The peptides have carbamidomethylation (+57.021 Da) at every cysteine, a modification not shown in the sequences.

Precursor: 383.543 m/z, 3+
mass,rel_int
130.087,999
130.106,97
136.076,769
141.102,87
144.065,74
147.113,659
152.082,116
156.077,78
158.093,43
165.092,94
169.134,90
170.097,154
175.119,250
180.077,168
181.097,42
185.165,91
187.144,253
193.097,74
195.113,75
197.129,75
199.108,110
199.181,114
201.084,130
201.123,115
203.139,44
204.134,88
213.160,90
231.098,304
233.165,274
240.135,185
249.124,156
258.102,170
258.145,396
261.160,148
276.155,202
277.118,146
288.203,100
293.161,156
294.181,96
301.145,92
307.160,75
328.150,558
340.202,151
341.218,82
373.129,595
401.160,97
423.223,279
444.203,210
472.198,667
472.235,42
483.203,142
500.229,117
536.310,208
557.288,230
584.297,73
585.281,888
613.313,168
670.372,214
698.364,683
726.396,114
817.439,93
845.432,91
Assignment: M[+15.9949]RD[-18.0106]VILFEK (90%)
Modifications: oxidation on M1 and dehydration on D3
Chemical formula: C52H85N13O14S
Intensity explained: 28%
Source protein: Plasminogen (PLG, A0A9L0SQ87)
Measured neutral mass: 1147.607 Da
Order not shown by the fragments: M1-D3
Fragment assignments: y1-NH3 at 130.087, y1 at 147.113, y2-H2O at 258.145, y3 at 423.223, y4 at 536.310, y2 at 276.155, b5 at 613.313, b4-NH3 at 483.203, b3(2+) at 201.084, b4 at 500.229, b6 at 726.396, b3 at 401.160, b5(2+) at 307.160, a4 at 472.235

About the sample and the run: The sample is from Equus caballus. Experimental condition: material: synovial fluid; health: healthy; collection: post mortem, abattoir; extract: ProteoMiner low-abundance protein enrichment, on-bead tryptic digest. The sample was digested using trypsin. Spectrometer: Q Exactive.